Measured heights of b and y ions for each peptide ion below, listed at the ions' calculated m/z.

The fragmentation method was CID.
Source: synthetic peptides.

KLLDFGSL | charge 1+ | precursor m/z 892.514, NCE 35
276.155 20 y(3)
355.270 170 b(3)
423.224 40 y(4)
470.297 789 b(4)
538.251 60 y(5)
617.366 619 b(5)
651.335 210 y(6)
674.387 849 b(6)
761.419 999 b(7)
764.419 150 y(7)

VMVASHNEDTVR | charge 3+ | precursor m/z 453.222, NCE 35
231.116 150 b(2)
330.185 30 b(3)
367.177 10 y(6)(2+)
375.235 10 y(3)
401.222 10 b(4)
434.703 50 b(8)(2+)
435.707 30 y(7)(2+)
479.223 70 y(8)(2+)
490.262 10 y(4)
514.741 250 y(9)(2+)
564.276 999 y(10)(2+)
629.796 110 y(11)(2+)
733.348 10 y(6)

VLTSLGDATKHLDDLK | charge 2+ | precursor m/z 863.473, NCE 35
260.197 175 y(2)
314.207 54 b(3)
375.224 230 y(3)
401.239 67 b(4)
490.251 175 y(4)
514.324 95 b(5)
520.790 13 y(9)(2+)
562.309 27 b(11)(2+)
571.345 40 b(6)
578.304 27 y(10)(2+)
603.335 243 y(5)
606.815 67 y(11)(2+)
618.851 95 b(12)(2+)
663.357 122 y(12)(2+)
676.364 108 b(13)(2+)
686.372 135 b(7)
706.873 324 y(13)(2+)
733.878 985 b(14)(2+)
740.394 999 y(6)
757.409 580 b(8)
790.420 580 b(15)(2+)
813.938 230 y(15)(2+)
868.489 54 y(7)
969.536 297 y(8)
986.552 95 b(10)
1040.573 594 y(9)
1123.611 27 b(11)
1155.600 257 y(10)
1212.622 972 y(11)
1236.695 338 b(12)
1325.706 149 y(12)
1351.722 432 b(13)
1412.738 95 y(13)
1466.749 729 b(14)
1513.786 95 y(14)
1579.833 54 b(15)

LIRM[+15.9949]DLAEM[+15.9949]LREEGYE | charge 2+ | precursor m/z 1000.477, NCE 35
645.339 749 b(5)
752.387 250 b(12)(2+)
816.908 500 b(13)(2+)
895.416 250 y(7)
926.950 250 b(15)(2+)
1355.615 999 y(11)

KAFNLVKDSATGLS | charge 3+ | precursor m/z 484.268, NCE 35
219.134 20 y(2)
337.205 40 b(6)(2+)
377.203 20 y(4)
448.240 30 y(5)
458.766 10 b(8)(2+)
461.251 10 b(4)
537.801 80 b(10)(2+)
574.335 40 b(5)
588.325 50 b(11)(2+)
616.835 440 b(12)(2+)
661.851 10 y(13)(2+)
673.403 999 b(6)
778.394 30 y(8)

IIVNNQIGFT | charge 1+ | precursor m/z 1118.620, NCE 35
437.239 10 y(4)
440.287 10 b(4)
554.330 20 b(5)
565.298 50 y(5)
679.341 120 y(6)
682.388 110 b(6)
795.472 330 b(7)
852.494 150 b(8)
999.562 999 b(9)

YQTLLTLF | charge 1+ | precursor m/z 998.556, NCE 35
292.129 18 b(2)
393.177 53 b(3)
493.302 18 y(4)
506.261 123 b(4)
606.386 88 y(5)
619.345 315 b(5)
707.434 53 y(6)
720.393 315 b(6)
833.477 999 b(7)
835.492 140 y(7)

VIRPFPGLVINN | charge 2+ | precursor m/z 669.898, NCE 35
213.160 20 b(2)
247.104 160 y(2)
360.188 310 y(3)
369.261 310 b(3)
459.256 150 y(4)
490.308 360 b(9)(2+)
546.850 450 b(10)(2+)
563.822 80 y(10)(2+)
603.872 909 b(11)(2+)
613.382 410 b(5)
620.364 10 y(11)(2+)
629.362 30 y(6)
726.414 300 y(7)
767.456 20 b(7)
880.540 539 b(8)
970.536 390 y(9)
979.609 999 b(9)
1092.693 669 b(10)
1126.637 100 y(10)
1206.736 40 b(11)

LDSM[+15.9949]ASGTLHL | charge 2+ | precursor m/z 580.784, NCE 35
229.118 111 b(2)
269.161 111 y(2)
316.150 55 b(3)
382.245 83 y(3)
423.213 55 y(8)(2+)
463.186 139 b(4)
466.729 749 y(9)(2+)
483.293 111 y(4)
515.237 999 b(10)(2+)
524.242 222 y(10)(2+)
534.223 194 b(5)
540.314 611 y(5)
621.255 83 b(6)
627.346 611 y(6)
678.276 55 b(7)
698.383 555 y(7)
845.419 139 y(8)
892.408 28 b(9)
932.451 278 y(9)
1029.467 55 b(10)
1047.478 55 y(10)